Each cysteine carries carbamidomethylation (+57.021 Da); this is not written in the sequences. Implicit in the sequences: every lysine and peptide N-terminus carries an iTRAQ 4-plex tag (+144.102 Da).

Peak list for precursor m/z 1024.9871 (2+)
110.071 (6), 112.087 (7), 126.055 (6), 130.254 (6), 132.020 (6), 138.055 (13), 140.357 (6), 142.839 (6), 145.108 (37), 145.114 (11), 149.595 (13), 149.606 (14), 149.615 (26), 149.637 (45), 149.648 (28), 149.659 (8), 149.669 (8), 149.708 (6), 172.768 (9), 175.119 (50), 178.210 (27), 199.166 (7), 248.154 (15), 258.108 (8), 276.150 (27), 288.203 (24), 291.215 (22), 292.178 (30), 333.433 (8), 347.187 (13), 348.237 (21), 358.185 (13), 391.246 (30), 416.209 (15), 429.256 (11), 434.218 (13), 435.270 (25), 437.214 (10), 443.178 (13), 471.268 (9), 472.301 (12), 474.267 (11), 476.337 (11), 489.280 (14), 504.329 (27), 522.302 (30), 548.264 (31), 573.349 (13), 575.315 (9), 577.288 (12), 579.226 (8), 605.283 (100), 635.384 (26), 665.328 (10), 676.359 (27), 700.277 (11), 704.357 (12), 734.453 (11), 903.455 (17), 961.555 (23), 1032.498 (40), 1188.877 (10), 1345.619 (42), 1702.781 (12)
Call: MASGGGVPTDEEQATGLER (near certain, 99%)
Molecular formula: C80[13C]3H137N24[15N]O33S; Monoisotopic mass: 2047.9602 Da; Mass error: -0.3 ppm; Matched intensity: 44%; Bond coverage: 11 of 18; Peptide ends: one end was not made by the enzyme; Stretches of unproven order: P8-D10, E12-A14, G16-E18
Annotation: 112.087 imm(R-NH3) | 145.108 cleaved tag | 175.119 y1 | 248.154 a1 | 276.150 b1 | 347.187 b2 | 416.209 b3-H2O | 434.218 b3 | 443.178 PTDE internal | 474.267 y4 | 548.264 b5 | 575.315 y5 | 577.288 a6 | 605.283 b6 | 676.359 a7 | 700.277 PTDEEQ internal | 704.357 b7 | 903.455 y8 | 1032.498 y9 | 1345.619 y12 | 1702.781 y17

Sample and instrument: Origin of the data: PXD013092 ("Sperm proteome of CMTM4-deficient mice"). Taxonomy: Mus musculus. Experimental condition: material: sperm; itraq mix: Cmtm4 knockout and wild type. Proteolytic enzyme: trypsin. Instrument = Q Exactive.